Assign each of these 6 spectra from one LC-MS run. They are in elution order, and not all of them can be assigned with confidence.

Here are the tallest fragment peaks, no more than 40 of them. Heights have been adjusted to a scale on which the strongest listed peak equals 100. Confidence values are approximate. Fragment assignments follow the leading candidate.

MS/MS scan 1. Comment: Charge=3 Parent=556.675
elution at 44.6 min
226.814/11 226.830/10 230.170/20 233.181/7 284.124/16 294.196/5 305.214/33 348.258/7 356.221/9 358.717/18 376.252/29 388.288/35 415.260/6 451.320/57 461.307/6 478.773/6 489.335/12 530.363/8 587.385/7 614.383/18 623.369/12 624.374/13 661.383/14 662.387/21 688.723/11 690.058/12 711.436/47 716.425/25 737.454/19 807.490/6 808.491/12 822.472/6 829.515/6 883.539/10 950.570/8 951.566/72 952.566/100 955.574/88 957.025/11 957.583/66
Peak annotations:
m/z 284.124: internal-PGE
m/z 294.196: b3^2
m/z 305.214: tag ion
m/z 356.221: y3^2
m/z 358.717: b4^2
m/z 415.260: b5^2
m/z 451.320: y1
m/z 530.363: b2
m/z 587.385: b3
m/z 614.383: y2
m/z 711.436: y3
m/z 716.425: b4
m/z 822.472: y4-17
m/z 829.515: b5
Match: K(+304.21)PGEIQPYK(+304.21) (leaning, 75%)

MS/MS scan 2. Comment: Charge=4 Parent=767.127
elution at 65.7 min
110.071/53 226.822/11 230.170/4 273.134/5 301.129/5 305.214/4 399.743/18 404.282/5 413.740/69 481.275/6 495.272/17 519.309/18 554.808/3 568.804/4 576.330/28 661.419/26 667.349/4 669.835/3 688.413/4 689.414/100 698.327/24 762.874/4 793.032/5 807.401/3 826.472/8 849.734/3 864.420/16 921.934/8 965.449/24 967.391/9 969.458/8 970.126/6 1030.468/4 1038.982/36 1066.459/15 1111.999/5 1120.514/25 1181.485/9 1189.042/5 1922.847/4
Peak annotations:
m/z 110.071: H immonium
m/z 273.134: internal-HY-28
m/z 301.129: internal-HY
m/z 305.214: tag ion
m/z 404.282: b1
m/z 413.740: b5^2
m/z 495.272: b6^2
m/z 519.309: b2
m/z 568.804: b7^2
m/z 576.330: b3
m/z 661.419: a4
m/z 667.349: b12^3
m/z 669.835: b9^2
m/z 689.414: b4
m/z 698.327: y5
m/z 762.874: p-17^4
m/z 793.032: y17^3
m/z 807.401: y11^2
m/z 826.472: b5
m/z 849.734: y19^3
m/z 864.420: y12^2
m/z 921.934: y13^2
m/z 965.449: y14^2
m/z 967.391: y8
m/z 1030.468: y15-17^2
m/z 1038.982: y15^2
m/z 1066.459: y9
m/z 1111.999: y16-17^2
m/z 1120.514: y16^2
m/z 1181.485: y10
m/z 1189.042: y17^2
Match: (+304.21)-VDGLHYFSDNK(+304.21)DVD(-18.01)GDQTYMR (tentative, 45%); else (+304.21)-VDGLHYFSDNK(+304.21)DVDGD(-18.01)QTYMR (tentative, 45%)

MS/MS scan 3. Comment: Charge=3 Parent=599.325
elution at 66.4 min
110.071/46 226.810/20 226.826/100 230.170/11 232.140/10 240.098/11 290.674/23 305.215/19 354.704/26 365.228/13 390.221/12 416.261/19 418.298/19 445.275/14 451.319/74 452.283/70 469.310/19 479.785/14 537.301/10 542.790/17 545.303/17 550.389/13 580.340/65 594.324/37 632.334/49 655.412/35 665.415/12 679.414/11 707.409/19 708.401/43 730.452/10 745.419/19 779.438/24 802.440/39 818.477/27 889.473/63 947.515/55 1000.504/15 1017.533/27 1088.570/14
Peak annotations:
m/z 232.140: y2
m/z 305.215: tag ion
m/z 416.261: y4
m/z 452.283: b1
m/z 545.303: y5
m/z 580.340: b2
m/z 632.334: y6
m/z 708.401: b3
m/z 745.419: y7
m/z 779.438: b4
m/z 802.440: y8
m/z 889.473: y9
m/z 1000.504: y10-17
m/z 1017.533: y10
m/z 1088.570: y11
Match: (+304.21)-FQQAQSGLSQ(+0.98)ALGR (confident, 99%)
Cleavages seen: 11 of 13
Protein match: Probable lipoprotein (lemA, Q6MNN7)
Residues: 95-108

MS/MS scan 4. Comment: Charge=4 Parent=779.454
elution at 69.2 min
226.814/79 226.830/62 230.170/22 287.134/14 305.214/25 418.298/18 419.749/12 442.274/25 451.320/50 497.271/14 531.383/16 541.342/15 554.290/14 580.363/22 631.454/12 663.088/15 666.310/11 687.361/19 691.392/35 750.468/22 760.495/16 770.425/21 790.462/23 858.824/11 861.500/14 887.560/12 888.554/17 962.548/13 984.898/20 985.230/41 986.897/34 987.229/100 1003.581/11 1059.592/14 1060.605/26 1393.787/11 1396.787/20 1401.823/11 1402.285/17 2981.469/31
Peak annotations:
m/z 305.214: tag ion
m/z 442.274: b1
m/z 451.320: y1
m/z 541.342: b2
m/z 663.088: y10^3
Match: (+304.21)-HVGGDELDK(+304.21)LLAGK(+304.21)DSDK(+304.21) with an M+1 precursor (leaning, 80%)

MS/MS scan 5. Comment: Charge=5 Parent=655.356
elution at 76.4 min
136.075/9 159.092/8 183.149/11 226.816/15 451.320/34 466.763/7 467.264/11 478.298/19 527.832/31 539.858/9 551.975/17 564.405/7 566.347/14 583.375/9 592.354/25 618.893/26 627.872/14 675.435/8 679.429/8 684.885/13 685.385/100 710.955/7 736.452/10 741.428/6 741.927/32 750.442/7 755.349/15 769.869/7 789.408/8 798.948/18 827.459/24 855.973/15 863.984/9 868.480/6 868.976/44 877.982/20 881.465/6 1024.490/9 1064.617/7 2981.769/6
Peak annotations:
m/z 451.320: y1
m/z 539.858: b4^2
m/z 564.405: y2
m/z 583.375: b5^2
m/z 618.893: b6^2
m/z 675.435: b7^2
m/z 679.429: y3
m/z 710.955: b8^2
m/z 769.869: y11^2
Match: (+304.21)-K(+304.21)VLESAIANAEHNDGADIDDLK(+304.21) with a sodium ion in place of a proton (+21.982 Da) (unlocalised) (tentative, 40%)

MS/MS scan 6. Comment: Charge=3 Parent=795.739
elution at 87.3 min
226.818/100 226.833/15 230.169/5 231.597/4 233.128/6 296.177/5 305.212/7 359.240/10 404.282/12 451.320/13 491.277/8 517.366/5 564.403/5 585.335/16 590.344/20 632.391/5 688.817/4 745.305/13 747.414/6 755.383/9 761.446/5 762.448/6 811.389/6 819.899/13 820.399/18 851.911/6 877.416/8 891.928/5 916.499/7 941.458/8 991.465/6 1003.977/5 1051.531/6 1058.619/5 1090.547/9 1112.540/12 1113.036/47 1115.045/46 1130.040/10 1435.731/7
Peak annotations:
m/z 305.212: tag ion
m/z 359.240: y3
m/z 404.282: b1
m/z 517.366: b2
m/z 585.335: y5
m/z 632.391: b3
m/z 747.414: b4
m/z 811.389: y15-17^2
m/z 819.899: y15^2
m/z 820.399: y15^2+i
m/z 877.416: y16^2
m/z 916.499: y8
m/z 991.465: y18^2
Match: (+304.21)-VIDDEGNMLGVMTVPEALR plus a sodium ion in place of a proton (+21.982 Da), site not determined (tentative, 40%)

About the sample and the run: The peptides come from proteins digested with trypsin. Which instrument? Orbitrap Fusion Lumos.